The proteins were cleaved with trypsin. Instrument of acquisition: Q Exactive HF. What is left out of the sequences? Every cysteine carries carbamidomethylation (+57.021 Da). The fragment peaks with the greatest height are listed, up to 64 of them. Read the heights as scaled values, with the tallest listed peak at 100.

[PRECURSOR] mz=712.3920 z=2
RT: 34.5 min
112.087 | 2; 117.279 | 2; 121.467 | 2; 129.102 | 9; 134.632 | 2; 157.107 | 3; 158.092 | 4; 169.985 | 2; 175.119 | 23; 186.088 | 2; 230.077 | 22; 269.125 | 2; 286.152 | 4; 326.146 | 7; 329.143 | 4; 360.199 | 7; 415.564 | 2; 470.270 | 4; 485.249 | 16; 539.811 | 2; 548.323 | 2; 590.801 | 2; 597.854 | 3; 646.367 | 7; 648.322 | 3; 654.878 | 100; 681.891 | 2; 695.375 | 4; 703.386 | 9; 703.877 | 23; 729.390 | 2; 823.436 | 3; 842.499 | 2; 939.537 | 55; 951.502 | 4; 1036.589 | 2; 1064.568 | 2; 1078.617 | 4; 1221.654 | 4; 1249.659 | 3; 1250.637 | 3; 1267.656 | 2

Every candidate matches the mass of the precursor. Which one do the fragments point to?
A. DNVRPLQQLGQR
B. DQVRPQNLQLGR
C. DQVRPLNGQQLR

A - DNVRPLQQLGQR. Number of matched b and y ions: 17 for A, 4 for B and 4 for C.

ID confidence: confident
Ion assignments:
y11^2+	654.878
y8	939.537
parent-17^2+	703.877
y1	175.119
b2	230.077
b4	485.249
parent-18^2+	703.386
y3	360.199
y11-17^2+	646.367
y9-17	1078.617
b8	951.502
b6	695.375
y8^2+	470.270
y2-17	286.152
y1-17	158.092
b3	329.143
b7	823.436
b11	1249.659
y1-18	157.107
y10^2+	597.854
y7	842.499
b9	1064.568
y9-17^2+	539.811
y9^2+	548.323
int GQ	186.088
a9	1036.589
y6	729.390
imm. R-17	112.087